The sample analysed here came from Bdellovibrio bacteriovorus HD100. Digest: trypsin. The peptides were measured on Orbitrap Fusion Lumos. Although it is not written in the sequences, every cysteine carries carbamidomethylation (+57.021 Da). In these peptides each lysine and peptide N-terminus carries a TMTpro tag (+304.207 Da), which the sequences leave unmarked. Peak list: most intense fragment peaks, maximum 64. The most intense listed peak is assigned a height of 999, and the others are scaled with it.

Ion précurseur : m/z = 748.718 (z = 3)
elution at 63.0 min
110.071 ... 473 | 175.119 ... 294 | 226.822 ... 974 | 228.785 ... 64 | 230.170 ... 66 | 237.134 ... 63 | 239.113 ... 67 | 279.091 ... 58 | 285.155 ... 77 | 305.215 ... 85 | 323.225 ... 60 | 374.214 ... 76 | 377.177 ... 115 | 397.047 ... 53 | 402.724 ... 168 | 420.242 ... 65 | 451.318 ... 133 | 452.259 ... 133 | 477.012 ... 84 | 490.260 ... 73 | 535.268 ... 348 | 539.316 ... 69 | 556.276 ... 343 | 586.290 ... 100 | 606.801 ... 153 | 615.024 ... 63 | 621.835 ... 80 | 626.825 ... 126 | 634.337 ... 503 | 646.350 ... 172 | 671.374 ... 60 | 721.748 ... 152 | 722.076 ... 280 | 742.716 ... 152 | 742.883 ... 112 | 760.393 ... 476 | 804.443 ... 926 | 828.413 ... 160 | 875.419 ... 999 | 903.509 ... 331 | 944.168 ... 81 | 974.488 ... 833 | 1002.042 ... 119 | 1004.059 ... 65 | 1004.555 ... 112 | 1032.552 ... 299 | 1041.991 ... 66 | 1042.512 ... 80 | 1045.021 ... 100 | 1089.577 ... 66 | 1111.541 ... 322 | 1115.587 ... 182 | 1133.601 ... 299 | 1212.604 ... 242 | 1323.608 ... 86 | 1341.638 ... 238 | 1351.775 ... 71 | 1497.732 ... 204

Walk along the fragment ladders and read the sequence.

For precursor m/z 748.718 and charge 3+: neutral mass 2243.132 Da.

y ladder, read from the C-terminal end, beginning with water plus a proton (19.018):
y1 175.119: +156.101 = R
y3 377.177: +202.058 = a mass that would fit A + M, or D + S
y4 490.260: +113.083 = L/I
y? 646.350: +156.090 = a mass that would fit R, or G + V
y? 760.393: +114.043 = N
y? 875.419: +115.026 = D
y? 974.488: +99.069 = V
y? 1111.541: +137.053 = H
y? 1212.604: +101.063 = T
y? 1341.638: +129.034 = E
y? 1497.732: +156.094 = a mass that would fit R, or G + V
Last y ion to MH+: 746.41 = unidentified residues

b fragments, read from the N-terminus, starting with one proton (1.007):
b1 420.242: +419.235 = D with the terminal +304.21
b2 535.268: +115.026 = D
b3 634.337: +99.069 = V
b5 804.443: +170.106 = a mass that would fit A + V, or G + L/I
b6 903.509: +99.066 = V
b7 1032.552: +129.043 = E
b8 1133.601: +101.049 = T

Between the cleavages of b 634.337 and y 1497.732, by the precursor mass: 113.08 = L/I
Between the cleavages of b 804.443 and y 1497.732, by the precursor mass: 57.03 = G

Sequence with mass gaps: DDVLGVETHVDN[gap 156.090]L[gap 202.058]R. Leu and Ile weigh the same, so both are written L.

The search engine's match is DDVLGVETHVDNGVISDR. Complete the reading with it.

The gap of 156.090 is GV, calculated 156.090.
The gap of 202.058 is SD, calculated 202.059.
The peptide's calculated mass is 2243.135 Da.

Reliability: secure, 99%
Ions assigned: Imm-H = 110.071, y1 = 175.119, internal HV = 237.134, internal TH = 239.113, tag ion = 305.215, y3 = 377.177, b1 = 420.242, y4 = 490.260, b2 = 535.268, y10^2 = 556.276, y11^2 = 606.801, b9-H2O^2 = 626.825, b3 = 634.337, y6 = 646.350, precursor-H2O^3 = 742.716, b11^2 = 742.883, y7 = 760.393, b5 = 804.443, b13^2 = 828.413, y8 = 875.419, b6 = 903.509, y9 = 974.488, a7 = 1004.555, b7 = 1032.552, y10 = 1111.541, b8-H2O = 1115.587, b8 = 1133.601, y11 = 1212.604, y12 = 1341.638, y14 = 1497.732